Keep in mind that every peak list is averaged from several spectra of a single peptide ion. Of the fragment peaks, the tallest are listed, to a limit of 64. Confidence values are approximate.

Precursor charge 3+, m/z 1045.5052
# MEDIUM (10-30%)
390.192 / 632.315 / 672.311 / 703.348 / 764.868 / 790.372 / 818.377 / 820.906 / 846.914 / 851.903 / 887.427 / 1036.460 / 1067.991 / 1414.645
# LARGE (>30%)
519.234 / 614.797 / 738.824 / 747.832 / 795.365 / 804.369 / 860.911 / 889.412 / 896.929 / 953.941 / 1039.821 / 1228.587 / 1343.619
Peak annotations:
390.192  y3+
519.234  y4+
632.315  y5+
703.348  y6+
818.377  y7+
889.412  y8+
1228.587  y11+
614.797  y11++
1343.619  y12+
672.311  y12++
1414.645  y13+
820.906  y15++
1036.460  b10+
747.832  b14++
804.369  b15++
860.911  b16++
953.941  b18++
738.824  b14-H2O++
795.365  b15-H2O++
851.903  b16-H2O++
887.427  b17-H2O++
1039.821  precursor-NH3+++
Leading candidate: SQDVHTN[Deamidated]GPVLDETILADPEIADAIENEK - more likely than not; SQ[Deamidated]DVHTNGPVLDETILADPEIADAIENEK - less likely
These differ only in where the modification sits.
From protein: Ferredoxin-dependent glutamate synthase, chloroplastic (GLSF, P23225)

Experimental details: The specimen is from Zea mays. Fragmented by CID.